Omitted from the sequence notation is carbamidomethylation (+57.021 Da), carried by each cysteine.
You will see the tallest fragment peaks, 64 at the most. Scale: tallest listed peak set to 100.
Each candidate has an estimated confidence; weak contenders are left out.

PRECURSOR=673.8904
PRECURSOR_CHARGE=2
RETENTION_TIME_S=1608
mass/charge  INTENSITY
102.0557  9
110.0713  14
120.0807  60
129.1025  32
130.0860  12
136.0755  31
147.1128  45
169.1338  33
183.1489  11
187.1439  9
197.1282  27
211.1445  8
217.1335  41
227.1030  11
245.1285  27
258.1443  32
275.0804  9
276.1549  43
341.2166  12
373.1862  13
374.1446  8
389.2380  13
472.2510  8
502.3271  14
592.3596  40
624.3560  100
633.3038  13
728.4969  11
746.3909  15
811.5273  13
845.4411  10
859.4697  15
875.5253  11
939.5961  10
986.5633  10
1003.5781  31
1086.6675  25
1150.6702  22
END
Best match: VPFQM[+15.9949]LLLLEK, 0.99
Mods: oxidation on M5; Chemical formula: C64H107N13O16S; Theoretical neutral mass: 1345.7679 Da; Bonds covered: 9 of 10; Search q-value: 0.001; From protein: Ubl carboxyl-terminal hydrolase 18 (USP18, Q9UMW8); Position in protein: 99-109; Protein's organism: Homo sapiens; Neutral mass: 1345.766 Da; Termini: one end was not made by the enzyme; Order not fixed by the main ion series: none
Peak assignments:
| m/z | ion |
|---|---|
| 102.0557 | imm. E |
| 120.0807 | imm. F |
| 129.1025 | y1-H2O |
| 130.0860 | y1-NH3 |
| 147.1128 | y1 |
| 169.1338 | a2 |
| 197.1282 | b2 |
| 217.1335 | int PF-CO |
| 245.1285 | int PF |
| 258.1443 | y2-H2O |
| 276.1549 | y2 |
| 373.1862 | int PFQ |
| 389.2380 | y3 |
| 472.2510 | b4 |
| 502.3271 | y4 |
| 592.3596 | y10-CH4SO²⁺ |
| 624.3560 | y10²⁺ |
| 633.3038 | int PFQM[+15.9949]L |
| 728.4969 | y6 |
| 746.3909 | int PFQM[+15.9949]LL |
| 811.5273 | y7-CH4SO |
| 875.5253 | y7 |
| 986.5633 | y8-NH3 |
| 1003.5781 | y8 |

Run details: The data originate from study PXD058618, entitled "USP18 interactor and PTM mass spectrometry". Sample source (organism): Homo sapiens. Digestion: trypsin. The spectra come from Q Exactive HF, and fragmentation was by HCD.